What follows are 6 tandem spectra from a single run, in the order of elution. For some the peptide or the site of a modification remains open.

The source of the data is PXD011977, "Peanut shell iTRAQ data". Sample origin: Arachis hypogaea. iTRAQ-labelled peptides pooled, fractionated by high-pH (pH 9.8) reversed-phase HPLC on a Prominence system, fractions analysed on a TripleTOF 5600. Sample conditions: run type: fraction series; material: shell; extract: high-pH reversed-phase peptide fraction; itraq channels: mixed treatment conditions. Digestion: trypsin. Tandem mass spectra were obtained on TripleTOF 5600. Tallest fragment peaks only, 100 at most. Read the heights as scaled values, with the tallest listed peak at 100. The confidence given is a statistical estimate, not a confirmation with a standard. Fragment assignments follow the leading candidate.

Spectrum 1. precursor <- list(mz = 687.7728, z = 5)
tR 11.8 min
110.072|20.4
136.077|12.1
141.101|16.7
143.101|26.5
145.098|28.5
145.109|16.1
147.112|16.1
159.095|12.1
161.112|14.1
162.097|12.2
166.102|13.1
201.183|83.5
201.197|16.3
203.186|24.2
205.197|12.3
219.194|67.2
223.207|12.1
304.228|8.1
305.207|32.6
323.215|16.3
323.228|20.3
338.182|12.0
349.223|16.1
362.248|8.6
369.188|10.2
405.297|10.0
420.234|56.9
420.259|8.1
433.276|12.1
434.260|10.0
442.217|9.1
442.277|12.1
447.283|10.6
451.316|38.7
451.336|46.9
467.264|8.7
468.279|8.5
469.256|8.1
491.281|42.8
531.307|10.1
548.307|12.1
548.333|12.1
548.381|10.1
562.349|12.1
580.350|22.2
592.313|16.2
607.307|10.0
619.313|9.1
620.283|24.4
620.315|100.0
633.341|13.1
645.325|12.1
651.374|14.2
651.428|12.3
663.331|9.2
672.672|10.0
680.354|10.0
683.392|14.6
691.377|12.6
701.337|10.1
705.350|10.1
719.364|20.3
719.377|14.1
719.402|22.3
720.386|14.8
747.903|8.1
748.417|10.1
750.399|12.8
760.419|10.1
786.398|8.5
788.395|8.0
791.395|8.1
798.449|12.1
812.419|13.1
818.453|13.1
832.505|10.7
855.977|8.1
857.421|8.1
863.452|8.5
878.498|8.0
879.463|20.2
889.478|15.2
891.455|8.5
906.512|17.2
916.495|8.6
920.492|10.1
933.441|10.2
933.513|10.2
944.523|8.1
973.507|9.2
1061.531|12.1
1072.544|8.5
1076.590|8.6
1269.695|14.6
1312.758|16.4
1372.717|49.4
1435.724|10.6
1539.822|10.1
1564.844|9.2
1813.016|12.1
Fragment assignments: b1 at 420.23, y1 at 451.32, b2 at 491.28, y2-H2O at 562.35, y2 at 580.35, a3 at 592.31, b3 at 620.32, b7^2+ at 683.39, b4 at 719.38, b8^2+ at 747.90, y4-H2O at 748.42, b9^2+ at 812.42, b5 at 818.45, y10^2+ at 855.98, y5-NH3 at 863.45, b11^2+ at 891.46, y11^2+ at 906.51, b15-NH3^2+ at 1269.70, y6 at 1312.76
Peptide: [iTRAQ8plex]-DAEVVDK[iTRAQ8plex]EETGLNNK[iTRAQ8plex]NDAEK[iTRAQ8plex] (prob. 99%)
Modifications: an iTRAQ 8-plex tag on the N-terminus, an iTRAQ 8-plex tag on K7, an iTRAQ 8-plex tag on K15 and an iTRAQ 8-plex tag on K20
Calculated mass: 3433.8611 Da
Cleavages seen: 13 of 19
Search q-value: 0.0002
Stretches of unproven order: D6-K7, L12-N14, K15-A18

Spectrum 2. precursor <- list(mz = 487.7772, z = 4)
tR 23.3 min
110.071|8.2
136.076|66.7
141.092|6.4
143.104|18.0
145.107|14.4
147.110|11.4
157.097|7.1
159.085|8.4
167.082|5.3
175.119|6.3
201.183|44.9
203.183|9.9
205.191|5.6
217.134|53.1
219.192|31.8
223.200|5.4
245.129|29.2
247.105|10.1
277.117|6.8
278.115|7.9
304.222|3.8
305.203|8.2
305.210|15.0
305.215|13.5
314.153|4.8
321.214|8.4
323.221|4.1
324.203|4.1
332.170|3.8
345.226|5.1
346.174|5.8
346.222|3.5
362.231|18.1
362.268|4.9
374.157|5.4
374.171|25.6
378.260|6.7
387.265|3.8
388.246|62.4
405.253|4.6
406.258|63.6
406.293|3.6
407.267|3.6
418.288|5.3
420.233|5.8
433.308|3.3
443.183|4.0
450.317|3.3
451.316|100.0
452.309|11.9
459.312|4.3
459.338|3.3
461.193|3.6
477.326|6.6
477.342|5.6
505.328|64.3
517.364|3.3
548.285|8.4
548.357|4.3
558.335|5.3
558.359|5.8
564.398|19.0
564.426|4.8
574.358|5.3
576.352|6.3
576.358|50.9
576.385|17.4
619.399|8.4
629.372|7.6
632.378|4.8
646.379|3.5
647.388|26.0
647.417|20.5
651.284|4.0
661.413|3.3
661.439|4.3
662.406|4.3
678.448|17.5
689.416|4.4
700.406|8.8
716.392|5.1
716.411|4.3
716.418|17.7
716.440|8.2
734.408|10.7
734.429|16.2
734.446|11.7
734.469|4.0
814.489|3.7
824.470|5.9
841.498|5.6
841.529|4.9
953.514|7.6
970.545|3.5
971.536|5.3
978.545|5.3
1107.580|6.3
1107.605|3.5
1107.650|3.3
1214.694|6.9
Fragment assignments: imm. Y at 136.08, cleaved tag at 305.21, int PFE at 374.17, a1 at 378.26, b1 at 406.26, y1-H2O at 433.31, y1 at 451.32, a2 at 477.33, b2 at 505.33, b3-H2O at 558.36, y2 at 564.40, b3 at 576.36, b4 at 647.39, y3-NH3 at 661.41, y3 at 678.45, b5-H2O at 716.42, b5 at 734.43, y4-NH3 at 824.47, y4 at 841.50, y5-NH3 at 953.51, y5 at 970.55, b7 at 978.55, b8 at 1107.61, y7 at 1214.69
Peptide: [iTRAQ8plex]-TVAASPFEYNLK[iTRAQ8plex] (prob. 99%)
Modifications: an iTRAQ 8-plex tag on the N-terminus and an iTRAQ 8-plex tag on K12
Calculated mass: 1947.0927 Da
Cleavages seen: 10 of 11
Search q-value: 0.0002
Stretches of unproven order: P6-F7

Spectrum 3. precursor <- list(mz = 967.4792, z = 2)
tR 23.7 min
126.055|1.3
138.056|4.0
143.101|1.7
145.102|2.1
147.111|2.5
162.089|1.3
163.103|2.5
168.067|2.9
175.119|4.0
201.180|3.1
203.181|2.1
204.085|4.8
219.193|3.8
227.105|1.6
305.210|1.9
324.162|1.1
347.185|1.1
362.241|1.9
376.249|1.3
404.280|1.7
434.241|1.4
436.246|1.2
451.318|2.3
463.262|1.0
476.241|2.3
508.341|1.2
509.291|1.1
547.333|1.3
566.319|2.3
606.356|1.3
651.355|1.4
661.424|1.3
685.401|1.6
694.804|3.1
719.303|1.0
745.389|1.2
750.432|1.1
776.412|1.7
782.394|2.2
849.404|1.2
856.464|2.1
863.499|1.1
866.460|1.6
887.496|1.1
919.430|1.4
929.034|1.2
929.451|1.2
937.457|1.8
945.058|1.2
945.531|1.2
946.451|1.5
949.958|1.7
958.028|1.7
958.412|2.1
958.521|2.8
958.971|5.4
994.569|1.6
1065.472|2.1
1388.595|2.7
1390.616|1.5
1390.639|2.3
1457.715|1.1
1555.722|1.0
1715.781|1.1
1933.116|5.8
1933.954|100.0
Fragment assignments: y1 at 175.12, cleaved tag at 305.21, y4 at 476.24, b2 at 509.29, b3 at 566.32, b5 at 782.39, y7 at 849.40, b6 at 929.45, precursor-NH3^2+ at 958.97, y13-NH3 at 1555.72, precursor at 1933.95
Peptide: [iTRAQ8plex]-GFGSEFRFPETAER (prob. 90%)
Modifications: an iTRAQ 8-plex tag on the N-terminus
Calculated mass: 1932.9637 Da
Cleavages seen: 7 of 13
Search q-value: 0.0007
Stretches of unproven order: G1-F2, S4-E5, F8-E10, T11-E13

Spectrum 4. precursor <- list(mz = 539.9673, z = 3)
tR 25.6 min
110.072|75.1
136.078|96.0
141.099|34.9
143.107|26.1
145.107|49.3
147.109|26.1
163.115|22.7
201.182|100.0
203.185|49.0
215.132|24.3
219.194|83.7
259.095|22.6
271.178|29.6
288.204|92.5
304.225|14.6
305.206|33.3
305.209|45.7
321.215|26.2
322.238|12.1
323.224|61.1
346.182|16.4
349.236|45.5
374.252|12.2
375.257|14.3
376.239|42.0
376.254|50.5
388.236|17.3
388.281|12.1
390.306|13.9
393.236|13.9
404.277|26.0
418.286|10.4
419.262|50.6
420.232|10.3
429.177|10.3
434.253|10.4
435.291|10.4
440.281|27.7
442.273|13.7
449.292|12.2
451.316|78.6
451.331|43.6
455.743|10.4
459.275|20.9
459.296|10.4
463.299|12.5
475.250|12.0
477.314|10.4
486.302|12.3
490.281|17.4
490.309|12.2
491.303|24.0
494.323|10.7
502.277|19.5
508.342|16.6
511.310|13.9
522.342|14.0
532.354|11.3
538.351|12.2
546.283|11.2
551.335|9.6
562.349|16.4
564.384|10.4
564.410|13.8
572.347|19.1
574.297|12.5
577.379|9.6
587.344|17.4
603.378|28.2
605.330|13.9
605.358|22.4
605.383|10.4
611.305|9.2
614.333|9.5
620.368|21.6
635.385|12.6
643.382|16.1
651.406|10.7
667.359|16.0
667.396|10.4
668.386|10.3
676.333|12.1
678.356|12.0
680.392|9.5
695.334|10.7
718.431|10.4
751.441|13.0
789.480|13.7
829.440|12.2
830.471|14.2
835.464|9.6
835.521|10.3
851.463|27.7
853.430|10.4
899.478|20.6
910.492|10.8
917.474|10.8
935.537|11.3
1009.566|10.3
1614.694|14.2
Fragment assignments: b1 at 376.25, y3 at 388.24, y4 at 459.28, b2-H2O at 459.30, y5 at 572.35, b3-H2O at 587.34, b3 at 605.36, y6 at 643.38, b4 at 718.43, b5 at 789.48, y8 at 829.44
Peptide: [iTRAQ8plex]-ATQLAGEAIANVR (prob. 90%)
Modifications: an iTRAQ 8-plex tag on the N-terminus
Calculated mass: 1616.9153 Da
Cleavages seen: 8 of 12
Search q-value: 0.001
Stretches of unproven order: T2-Q3, G6-E7, N11-R13

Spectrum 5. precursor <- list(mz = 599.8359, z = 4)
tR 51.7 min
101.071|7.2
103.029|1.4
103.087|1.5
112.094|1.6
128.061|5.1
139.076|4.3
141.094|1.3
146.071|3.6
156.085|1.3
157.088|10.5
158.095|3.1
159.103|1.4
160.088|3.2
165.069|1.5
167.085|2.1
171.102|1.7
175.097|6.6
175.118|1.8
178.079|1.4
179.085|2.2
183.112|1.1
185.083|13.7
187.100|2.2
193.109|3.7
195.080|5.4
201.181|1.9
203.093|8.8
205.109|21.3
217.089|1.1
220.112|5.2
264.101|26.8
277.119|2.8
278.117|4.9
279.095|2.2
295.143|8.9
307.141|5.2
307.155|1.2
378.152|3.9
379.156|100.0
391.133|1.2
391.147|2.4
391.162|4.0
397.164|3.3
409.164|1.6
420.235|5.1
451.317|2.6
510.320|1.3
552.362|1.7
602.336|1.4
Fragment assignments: imm. Q at 101.07, b1 at 420.24, y1 at 451.32, y2 at 552.36, b3-H2O at 602.34
Peptide: [iTRAQ8plex]-DLSETGGLNQLVAELTK[iTRAQ8plex] (prob. 60%)

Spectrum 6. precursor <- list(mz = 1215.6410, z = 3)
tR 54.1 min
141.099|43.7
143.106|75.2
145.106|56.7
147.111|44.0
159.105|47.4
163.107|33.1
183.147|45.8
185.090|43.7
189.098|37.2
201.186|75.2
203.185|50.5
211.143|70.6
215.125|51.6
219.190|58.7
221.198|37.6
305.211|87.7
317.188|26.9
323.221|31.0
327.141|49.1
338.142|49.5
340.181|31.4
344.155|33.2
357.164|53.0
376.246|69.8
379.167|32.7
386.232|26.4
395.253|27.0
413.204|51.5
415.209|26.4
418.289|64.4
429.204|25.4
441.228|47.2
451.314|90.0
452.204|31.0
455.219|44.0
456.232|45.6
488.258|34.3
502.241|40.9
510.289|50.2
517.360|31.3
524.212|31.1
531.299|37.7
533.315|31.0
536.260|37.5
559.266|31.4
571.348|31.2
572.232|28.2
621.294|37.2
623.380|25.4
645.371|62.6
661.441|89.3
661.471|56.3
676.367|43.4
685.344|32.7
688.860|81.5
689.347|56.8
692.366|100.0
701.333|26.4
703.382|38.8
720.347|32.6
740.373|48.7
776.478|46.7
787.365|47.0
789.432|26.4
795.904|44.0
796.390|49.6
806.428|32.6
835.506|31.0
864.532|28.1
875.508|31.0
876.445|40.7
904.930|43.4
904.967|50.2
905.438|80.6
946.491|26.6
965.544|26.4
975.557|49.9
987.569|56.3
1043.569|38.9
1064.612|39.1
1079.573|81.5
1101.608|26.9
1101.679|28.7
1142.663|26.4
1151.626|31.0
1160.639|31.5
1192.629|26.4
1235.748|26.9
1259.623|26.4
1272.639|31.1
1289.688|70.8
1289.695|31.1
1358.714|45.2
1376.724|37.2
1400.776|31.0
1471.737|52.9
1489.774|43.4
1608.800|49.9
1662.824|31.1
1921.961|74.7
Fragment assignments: cleaved tag at 305.21, int ELP at 340.18, b1 at 418.29, y1 at 451.31, int PLIAD at 510.29, b7^2+ at 531.30, y3 at 661.44, b10^2+ at 688.86, y10-NH3^2+ at 692.37, y4 at 776.48, b12-H2O^2+ at 795.90, b12-NH3^2+ at 796.39, b14^2+ at 904.97, y6 at 987.57, b7-H2O at 1043.57, y7 at 1101.61, b8-H2O at 1142.66, b8 at 1160.64, b9-NH3 at 1272.64, b9 at 1289.70, b10-H2O at 1358.71, b10 at 1376.72, y10 at 1400.78, b11-H2O at 1489.77, b12 at 1608.80, b13-NH3 at 1662.82, b15 at 1921.96
Peptide: [iTRAQ8plex]-LRDEGVSVESMTAELPLIADINPNDPLK[iTRAQ8plex] (prob. 90%)
Modifications: an iTRAQ 8-plex tag on the N-terminus and an iTRAQ 8-plex tag on K28
Calculated mass: 3643.9592 Da
Cleavages seen: 14 of 27
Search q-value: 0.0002
Stretches of unproven order: R2-S7, M11-T12, A13-E14, P16-I18, A19-I21, P23-N24, P26-L27